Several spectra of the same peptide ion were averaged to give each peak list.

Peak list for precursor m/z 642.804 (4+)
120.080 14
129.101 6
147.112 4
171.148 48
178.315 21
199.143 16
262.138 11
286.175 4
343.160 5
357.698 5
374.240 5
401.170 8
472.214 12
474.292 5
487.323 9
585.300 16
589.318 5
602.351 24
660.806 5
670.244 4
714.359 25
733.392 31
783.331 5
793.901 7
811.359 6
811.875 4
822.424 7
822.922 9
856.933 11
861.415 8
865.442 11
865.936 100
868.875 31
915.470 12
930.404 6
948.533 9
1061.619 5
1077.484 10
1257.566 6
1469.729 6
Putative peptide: REDALEFSEKDWDDVMN[+0.9840]LNIK - confident, 98%
Theoretical neutral mass: 2567.1850 Da; Intensity explained: 36%; From protein: 2-dehydro-3-deoxy-D-gluconate 5-dehydrogenase (kduD, P37769); Residues: 98-118; Residues the ladder does not order: R1-A4, E6-F7, S8-E9, K10-D11, W12-D13, N19-I20
Ions assigned: 120.080: imm F | 129.101: y1-H2O | 147.112: y1 | 343.160: internal N[+0.9840]LN | 374.240: y3 | 472.214: b4 | 487.323: y4 | 585.300: b5 | 602.351: y5 | 660.806: b11^2 | 733.392: y6 | 811.359: b13^2 | 811.875: b13^2 13C | 861.415: b7 | 868.875: b14^2 | 1077.484: b9

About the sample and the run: The sample material stems from Escherichia coli. The peptide ions were fragmented by HCD.